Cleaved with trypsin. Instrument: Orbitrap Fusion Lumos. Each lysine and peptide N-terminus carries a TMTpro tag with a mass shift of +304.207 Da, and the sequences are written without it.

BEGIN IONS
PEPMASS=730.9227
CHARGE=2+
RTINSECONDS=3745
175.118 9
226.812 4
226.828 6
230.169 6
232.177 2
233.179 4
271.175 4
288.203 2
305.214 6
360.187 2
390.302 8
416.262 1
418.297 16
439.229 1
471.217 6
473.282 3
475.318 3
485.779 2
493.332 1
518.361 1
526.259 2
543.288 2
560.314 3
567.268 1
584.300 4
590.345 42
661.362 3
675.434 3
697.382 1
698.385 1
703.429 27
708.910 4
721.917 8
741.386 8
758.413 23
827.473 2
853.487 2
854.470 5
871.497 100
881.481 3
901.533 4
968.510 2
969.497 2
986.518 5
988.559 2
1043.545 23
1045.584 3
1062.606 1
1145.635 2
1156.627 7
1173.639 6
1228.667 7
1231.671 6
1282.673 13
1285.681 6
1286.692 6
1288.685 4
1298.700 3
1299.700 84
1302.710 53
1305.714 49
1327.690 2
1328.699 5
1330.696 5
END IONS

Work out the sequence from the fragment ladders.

Precursor neutral mass is 1459.831 Da (m/z 730.9227, charge state 2+).

y ladder (C-terminus first), start = water + proton (19.018):
y1 175.118: +156.100 = R
y2 288.203: +113.085 = L/I
y3 416.262: +128.059 = Q
y4 473.282: +57.020 = G
y5 560.314: +87.032 = S
y6 661.362: +101.048 = T
y7 758.413: +97.051 = P
y8 871.497: +113.084 = L/I
y9 986.518: +115.021 = D
y10 1043.545: +57.027 = G
From the final y ion to the full peptide (MH+): 417.29 = L/I with the terminal +304.21

b ladder (N-terminus first), start = proton (1.007):
b1 418.297: +417.290 = L/I with the terminal +304.21
b2 475.318: +57.021 = G
b3 590.345: +115.027 = D
b4 703.429: +113.084 = L/I
b6 901.533: +198.104 = a gap that fits P + T (order open)
b7 988.559: +87.026 = S
b8 1045.584: +57.025 = G
b9 1173.639: +128.055 = Q
Last b ion to MH+ minus water: 269.19 = a gap that fits L/I + R (order open)

The peptide in the match is LGDLPTSGQIR, at 1459.832 Da by calculation. The steps do not tell L from I, so the letters chosen there are not shown by the ladders.

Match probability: 0.99
Fragment annotation: 175.12 (y1); 288.20 (y2); 416.26 (y3); 473.28 (y4); 560.31 (y5); 661.36 (y6); 758.41 (y7); 871.50 (y8); 986.52 (y9); 1043.55 (y10); 418.30 (b1); 475.32 (b2); 590.35 (b3); 703.43 (b4); 901.53 (b6); 988.56 (b7); 1045.58 (b8); 1173.64 (b9); 271.18 (y2-NH3); 543.29 (y5-NH3); 741.39 (y7-NH3); 853.49 (y8-H2O); 854.47 (y8-NH3); 968.51 (y9-H2O); 969.50 (y9-NH3); 390.30 (a1); 675.43 (a4); 721.92 (precursor-H2O^2+); 471.22 (PTSGQ internal); 584.30 (PTSGQI internal); 305.21 (tag ion)